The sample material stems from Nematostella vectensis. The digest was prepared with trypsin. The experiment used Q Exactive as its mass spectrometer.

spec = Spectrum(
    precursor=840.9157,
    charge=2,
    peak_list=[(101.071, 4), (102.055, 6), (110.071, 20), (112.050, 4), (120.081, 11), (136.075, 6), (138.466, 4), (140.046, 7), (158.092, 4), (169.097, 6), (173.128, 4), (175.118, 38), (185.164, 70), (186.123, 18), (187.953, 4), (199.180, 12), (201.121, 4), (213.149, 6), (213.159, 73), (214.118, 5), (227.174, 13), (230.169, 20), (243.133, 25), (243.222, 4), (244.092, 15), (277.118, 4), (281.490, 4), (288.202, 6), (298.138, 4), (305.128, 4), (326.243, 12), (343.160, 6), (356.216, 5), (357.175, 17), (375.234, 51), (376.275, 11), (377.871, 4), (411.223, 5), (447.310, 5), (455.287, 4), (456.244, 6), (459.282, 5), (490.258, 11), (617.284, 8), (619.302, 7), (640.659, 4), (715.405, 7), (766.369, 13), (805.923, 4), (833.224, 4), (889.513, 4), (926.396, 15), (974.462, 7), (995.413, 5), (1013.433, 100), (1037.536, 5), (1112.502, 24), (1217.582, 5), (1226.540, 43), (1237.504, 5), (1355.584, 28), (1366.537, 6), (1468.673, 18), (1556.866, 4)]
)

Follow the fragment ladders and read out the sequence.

At charge 2+, a precursor m/z of 840.9157 gives a neutral mass of 1679.817 Da.

For the y series, read from the C-terminus and start from water plus a proton (19.018):
y1 175.118: +156.100 = R
y2 288.202: +113.084 = L/I
y3 375.234: +87.032 = S
y4 490.258: +115.024 = D
y5 619.302: +129.044 = E
y6 766.369: +147.067 = F
y7 926.396: +160.027 = C(+57.02)
y8 1013.433: +87.037 = S
y9 1112.502: +99.069 = V
y10 1226.540: +114.038 = N
y11 1355.584: +129.044 = E
y12 1468.673: +113.089 = L/I
Taking the last y ion from MH+ leaves 212.15 = a mass that would fit L/I + V

b series, N-terminal residue first, counted from a proton (1.007):
b2 213.159: +212.152 = a mass that would fit L/I + V
b3 326.243: +113.084 = L/I
b4 455.287: +129.044 = E

So far the sequence reads (212.152 Da)LENVSC[+57.0215]FEDSLR, with masses in place of the unread parts. Each L may be isoleucine.

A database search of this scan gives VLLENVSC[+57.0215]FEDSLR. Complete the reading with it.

VL weighs 212.152, for the gap of 212.152.
The whole peptide comes to 1679.819 Da, against 1679.817 measured.

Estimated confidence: 99%
Assigned peaks:
175.118,y1
288.202,y2
375.234,y3
490.258,y4
619.302,y5
766.369,y6
926.396,y7
1013.433,y8
1112.502,y9
1226.540,y10
1355.584,y11
1468.673,y12
213.159,b2
326.243,b3
455.287,b4
158.092,y1-NH3
995.413,y8-H2O
185.164,a2
173.128,int SL-CO
186.123,int NV-CO
199.180,int LL-CO
201.121,int SL
214.118,int NV
227.174,int LL
243.133,int LE
244.092,int EN
277.118,int FE
343.160,int ENV
356.216,int LLE
357.175,int LEN
456.244,int LENV
102.055,immonium E
120.081,immonium F